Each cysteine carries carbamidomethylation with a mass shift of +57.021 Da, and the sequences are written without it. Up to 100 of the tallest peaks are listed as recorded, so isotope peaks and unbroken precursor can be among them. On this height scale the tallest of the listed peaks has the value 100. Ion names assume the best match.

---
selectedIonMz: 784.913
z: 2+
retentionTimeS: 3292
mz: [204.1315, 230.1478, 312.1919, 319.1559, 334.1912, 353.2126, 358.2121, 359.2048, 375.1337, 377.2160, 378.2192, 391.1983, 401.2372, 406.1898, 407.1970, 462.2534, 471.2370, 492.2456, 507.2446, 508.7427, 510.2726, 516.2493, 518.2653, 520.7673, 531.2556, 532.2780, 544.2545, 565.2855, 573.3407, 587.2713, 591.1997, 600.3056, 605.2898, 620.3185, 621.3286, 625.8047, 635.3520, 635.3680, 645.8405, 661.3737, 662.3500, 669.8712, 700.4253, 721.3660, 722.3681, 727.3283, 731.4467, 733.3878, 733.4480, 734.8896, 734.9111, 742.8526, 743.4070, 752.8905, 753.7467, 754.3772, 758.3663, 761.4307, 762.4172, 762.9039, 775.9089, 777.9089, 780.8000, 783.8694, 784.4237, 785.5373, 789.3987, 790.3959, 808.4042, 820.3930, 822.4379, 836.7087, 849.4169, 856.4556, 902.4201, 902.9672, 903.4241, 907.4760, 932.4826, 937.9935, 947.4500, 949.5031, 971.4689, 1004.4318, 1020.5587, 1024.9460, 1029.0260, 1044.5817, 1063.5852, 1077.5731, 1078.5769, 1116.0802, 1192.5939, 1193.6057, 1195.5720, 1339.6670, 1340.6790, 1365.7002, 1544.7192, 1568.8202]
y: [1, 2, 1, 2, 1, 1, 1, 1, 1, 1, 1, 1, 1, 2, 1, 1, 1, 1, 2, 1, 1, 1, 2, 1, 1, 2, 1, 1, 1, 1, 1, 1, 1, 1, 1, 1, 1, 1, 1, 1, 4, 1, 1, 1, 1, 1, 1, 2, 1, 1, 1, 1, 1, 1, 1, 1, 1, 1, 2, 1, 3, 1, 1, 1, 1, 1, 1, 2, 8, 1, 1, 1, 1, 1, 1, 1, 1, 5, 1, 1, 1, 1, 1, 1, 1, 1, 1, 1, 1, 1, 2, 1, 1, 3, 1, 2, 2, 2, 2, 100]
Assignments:
  204.13 y2
  230.15 b2
  319.16 y3
  359.20 b3-H2O
  377.22 b3
  391.20 internal-KFD
  401.24 internal-IVST
  406.19 y4
  407.20 y4 isotope
  492.25 b4
  507.24 y5
  531.26 b5-H2O
  620.32 y6
  662.35 b6
  721.37 y7
  743.41 b7-H2O
  761.43 b7
  775.91 precursor-H2O^2+
  790.40 y8-H2O
  808.40 y8
  907.48 y9
  932.48 b9-NH3
  949.50 b9
  1020.56 y10
  1044.58 b10-H2O
  1077.57 y11
  1192.59 y12
  1339.67 y13
  1340.68 y13 isotope
  1365.70 b13
  1568.82 precursor
Sequence: TKFDGIVSTITSN(+0.98)GK
Assignment confidence: 0.98
Runners-up: nothing close
Mods: deamidation on N13
Formula: C68H113N17O25
Calculated monoisotopic mass: 1567.8094 Da
Intensity explained: 71%
Species: Flavobacterium johnsoniae

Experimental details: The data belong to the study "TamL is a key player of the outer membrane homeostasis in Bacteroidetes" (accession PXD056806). The sample under study is from Flavobacterium johnsoniae. Experimental condition: medium: CYE medium. Proteins were cut into peptides with trypsin. Instrument: timsTOF Pro.